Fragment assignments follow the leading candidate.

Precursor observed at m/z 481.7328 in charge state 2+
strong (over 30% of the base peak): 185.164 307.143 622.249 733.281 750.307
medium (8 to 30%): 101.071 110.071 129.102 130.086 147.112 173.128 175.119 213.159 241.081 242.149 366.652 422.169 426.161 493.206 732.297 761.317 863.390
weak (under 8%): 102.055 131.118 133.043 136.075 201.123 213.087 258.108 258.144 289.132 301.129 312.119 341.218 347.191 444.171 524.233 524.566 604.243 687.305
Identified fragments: 110.071: H immonium, 129.102: y1-H2O, 147.112: y1, 130.086: y1-NH3, 136.075: Y immonium, 102.055: E immonium, 301.129: b2, 347.191: y3, 258.144: y2-H2O, 687.305: b6
Ranked matches:
1. HYDSIAEK	probable, 90%
Modified residues: none; Calculated mass: 961.4505 Da; Matched intensity: 15%; Organism: Mus musculus

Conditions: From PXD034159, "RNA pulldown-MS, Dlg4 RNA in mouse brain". Organism(s): Mus musculus. Experimental condition: material: brain lysate; extract: RNA pulldown eluate (biotin elution). Cleaved with trypsin. Run on Q Exactive HF.